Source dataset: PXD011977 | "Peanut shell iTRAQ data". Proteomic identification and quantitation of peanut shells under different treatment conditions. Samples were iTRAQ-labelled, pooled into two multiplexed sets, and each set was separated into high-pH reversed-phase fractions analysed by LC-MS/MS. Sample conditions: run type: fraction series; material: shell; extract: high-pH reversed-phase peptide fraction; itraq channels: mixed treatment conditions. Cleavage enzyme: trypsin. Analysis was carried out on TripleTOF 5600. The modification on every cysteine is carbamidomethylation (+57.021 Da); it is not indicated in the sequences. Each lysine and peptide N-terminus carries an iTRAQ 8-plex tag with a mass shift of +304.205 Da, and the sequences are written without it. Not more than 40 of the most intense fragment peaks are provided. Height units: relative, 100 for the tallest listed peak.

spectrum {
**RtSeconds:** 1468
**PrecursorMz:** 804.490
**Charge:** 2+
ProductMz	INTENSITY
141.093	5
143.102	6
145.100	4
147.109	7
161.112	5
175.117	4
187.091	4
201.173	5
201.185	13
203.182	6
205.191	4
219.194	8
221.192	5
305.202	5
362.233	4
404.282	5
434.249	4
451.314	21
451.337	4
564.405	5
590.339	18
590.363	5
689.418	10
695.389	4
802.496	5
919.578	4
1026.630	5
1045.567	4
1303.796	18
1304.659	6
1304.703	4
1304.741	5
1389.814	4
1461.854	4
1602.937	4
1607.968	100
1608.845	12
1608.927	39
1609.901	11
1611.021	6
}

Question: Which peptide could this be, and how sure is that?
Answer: GLDVINQIK
Probability correct: 99%

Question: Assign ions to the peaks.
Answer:
362.233 → b1
451.314 → y1
564.405 → y2
590.339 → b3
689.418 → b4
802.496 → b5
919.578 → y5

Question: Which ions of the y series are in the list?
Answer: y1, y2 and y5.

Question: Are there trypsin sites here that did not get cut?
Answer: Zero missed sites.